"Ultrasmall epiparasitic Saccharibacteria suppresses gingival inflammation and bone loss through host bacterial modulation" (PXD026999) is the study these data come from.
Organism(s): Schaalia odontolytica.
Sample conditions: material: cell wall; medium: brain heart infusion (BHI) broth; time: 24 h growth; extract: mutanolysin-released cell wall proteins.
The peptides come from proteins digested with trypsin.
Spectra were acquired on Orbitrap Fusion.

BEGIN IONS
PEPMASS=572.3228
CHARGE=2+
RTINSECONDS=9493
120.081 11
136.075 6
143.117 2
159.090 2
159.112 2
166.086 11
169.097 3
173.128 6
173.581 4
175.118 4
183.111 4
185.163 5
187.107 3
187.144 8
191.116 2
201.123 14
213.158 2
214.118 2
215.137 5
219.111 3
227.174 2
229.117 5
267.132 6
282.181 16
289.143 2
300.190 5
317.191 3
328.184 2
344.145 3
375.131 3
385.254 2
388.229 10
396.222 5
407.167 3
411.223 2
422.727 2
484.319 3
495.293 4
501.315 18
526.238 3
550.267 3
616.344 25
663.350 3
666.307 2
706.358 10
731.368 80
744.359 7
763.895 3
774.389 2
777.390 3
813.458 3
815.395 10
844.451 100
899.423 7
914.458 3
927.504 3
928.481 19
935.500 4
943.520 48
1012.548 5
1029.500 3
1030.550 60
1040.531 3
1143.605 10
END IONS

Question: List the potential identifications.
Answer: ISVLDDIAAAR
Conf.: 99%

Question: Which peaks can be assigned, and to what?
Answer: 159.112 [int SV-CO], 169.097 [int SV-H2O], 173.128 [a2], 175.118 [y1], 183.111 [b2-H2O], 185.163 [int VL-CO], 187.107 [int SV], 201.123 [b2], 213.158 [int VL], 214.118 [int AAA], 229.117 [int LD], 282.181 [b3-H2O], 300.190 [b3], 317.191 [y3], 328.184 [int VLD], 344.145 [int LDD], 388.229 [y4], 422.727 [y8^2], 501.315 [y5], 616.344 [y6], 731.368 [y7], 844.451 [y8], 943.520 [y9], 1012.548 [y10-H2O], 1030.550 [y10]

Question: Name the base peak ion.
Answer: Ion y8 is the peak at m/z 844.451: the last 8 residues (LDDIAAAR), charge 1+.

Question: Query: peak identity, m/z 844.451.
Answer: The signal at m/z 844.451 is annotated y8: the last 8 residues (LDDIAAAR), charge 1+.

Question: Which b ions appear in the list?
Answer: b2 and b3.